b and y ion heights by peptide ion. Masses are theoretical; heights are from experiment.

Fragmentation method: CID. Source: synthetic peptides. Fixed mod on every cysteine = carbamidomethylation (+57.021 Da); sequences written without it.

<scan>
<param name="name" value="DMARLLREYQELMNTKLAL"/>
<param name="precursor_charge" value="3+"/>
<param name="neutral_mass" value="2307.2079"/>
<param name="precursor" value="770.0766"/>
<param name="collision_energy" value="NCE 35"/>
<productMz>1649.814 1452.740 1405.689 1323.698 1276.647 1160.634 1148.588 1089.064 1053.545 1032.576 1031.578 997.003 996.059 985.525 932.956 918.008 903.533 882.432 861.466 856.482 825.411 790.449 759.890 726.874 703.348 700.381 662.352 659.409 638.827 587.297 545.366 493.266 474.213 452.270 444.318 428.745 330.208 318.112 316.223 294.152 273.186 247.075</productMz>
<rel_int>1 1 1 1 1 1 1 3 5 9 3 67 1 1 42 2 3 35 3 1 26 2 7 100 41 3 1 18 10 1 1 2 1 1 2 2 1 1 2 1 1 1</rel_int>
<label>"b13" "y12" "b11" "y11" "b10" "y10" "b9" "b18^2" "b17^2" "y9" "y17^2" "b16^2" "y16^2" "b8" "b15^2" "y15^2" "y8" "b14^2" "y14^2" "b7" "b13^2" "y7" "b12^2" "y12^2" "b11^2" "b6" "y11^2" "y6" "b10^2" "b5" "y5" "b8^2" "b4" "y8^2" "y4" "b7^2" "y6^2" "b3" "y3" "b5^2" "y5^2" "b2"</label>
</scan>

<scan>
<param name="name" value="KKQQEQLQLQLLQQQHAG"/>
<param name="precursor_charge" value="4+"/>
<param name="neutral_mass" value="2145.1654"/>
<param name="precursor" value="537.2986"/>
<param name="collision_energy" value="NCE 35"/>
<productMz>1036.074 1022.538 1011.558 1009.543 1000.555 945.495 894.479 883.500 881.466 867.997 817.436 803.967 781.395 770.416 739.938 691.052 683.396 673.364 668.311 667.373 642.357 632.344 626.854 621.686 579.000 568.315 562.825 540.253 513.314 511.773 506.283 493.628 455.933 447.743 442.253 418.238 412.194 391.201 385.711 385.256 375.552 337.858 334.659 321.682 295.171 284.135 270.630 257.197 257.161 214.790 193.132 171.776</productMz>
<rel_int>1 1 1 1 1 1 2 1 1 1 1 7 6 3 22 3 100 2 43 5 3 1 23 7 12 1 6 1 9 5 14 23 31 5 2 13 6 7 1 1 2 1 5 1 1 4 2 1 1 1 1 1</rel_int>
<label>"b17^2" "y9" "b8" "y17^2" "b16^2" "y16^2" "y8" "b7" "y15^2" "b14^2" "y14^2" "b13^2" "y7" "b6" "b12^2" "b17^3" "b11^2" "y17^3" "y6" "b16^3" "b5" "y11^2" "b10^2" "b15^3" "b14^3" "y10^2" "b9^2" "y5" "b4" "y9^2" "b8^2" "b12^3" "b11^3" "y8^2" "b7^2" "b10^3" "y4" "y7^2" "b6^2" "b3" "b9^3" "b8^3" "y6^2" "b5^2" "b7^3" "y3" "y5^2" "b2" "b4^2" "b5^3" "b3^2" "b4^3"</label>
</scan>

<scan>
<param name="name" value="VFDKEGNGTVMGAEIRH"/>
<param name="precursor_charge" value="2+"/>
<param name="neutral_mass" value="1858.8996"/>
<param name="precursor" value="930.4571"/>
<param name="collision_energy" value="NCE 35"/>
<productMz>1704.837 1613.770 1548.736 1498.743 1435.652 1370.648 1306.610 1241.606 1235.573 1184.584 1178.551 1070.541 1047.510 1013.520 948.442 912.472 880.923 852.922 847.394 813.404 807.389 790.373 749.875 718.330 685.828 682.363 676.330 625.342 621.306 619.309 618.290 589.779 554.305 524.259 507.263 490.266 425.262 424.201 362.171 312.178</productMz>
<rel_int>11 3 5 2 14 26 6 51 3 14 14 32 11 12 3 60 9 100 6 43 18 11 62 2 7 35 17 6 2 19 1 2 11 1 2 5 16 1 2 3</rel_int>
<label>"b16" "y15" "b15" "y14" "b14" "y13" "b13" "y12" "b12" "y11" "b11" "y10" "b10" "y9" "b9" "y8" "y16^2" "b16^2" "b8" "y7" "y15^2" "b7" "y14^2" "b14^2" "y13^2" "y6" "b6" "y5" "y12^2" "b5" "b12^2" "b11^2" "y4" "b10^2" "y9^2" "b4" "y3" "b8^2" "b3" "y2"</label>
</scan>

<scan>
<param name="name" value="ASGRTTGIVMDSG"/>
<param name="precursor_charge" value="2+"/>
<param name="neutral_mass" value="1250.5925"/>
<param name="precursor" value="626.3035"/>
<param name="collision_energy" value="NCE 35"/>
<productMz>1180.563 1093.531 1089.536 1036.509 974.509 880.408 843.468 779.360 744.400 678.313 631.316 590.785 588.788 574.294 547.269 545.271 518.758 508.207 487.758 473.247 422.238 409.139 372.704 372.199 316.162 278.098 216.098</productMz>
<rel_int>1 1 8 1 40 2 87 3 100 5 1 6 72 17 5 53 1 46 12 6 8 25 5 2 2 10 1</rel_int>
<label>"y12" "y11" "b11" "y10" "b10" "y9" "b9" "y8" "b8" "y7" "b7" "y12^2" "b12^2" "b6" "y11^2" "b11^2" "y10^2" "y5" "b10^2" "b5" "b9^2" "y4" "b8^2" "b4" "b7^2" "y3" "b3"</label>
</scan>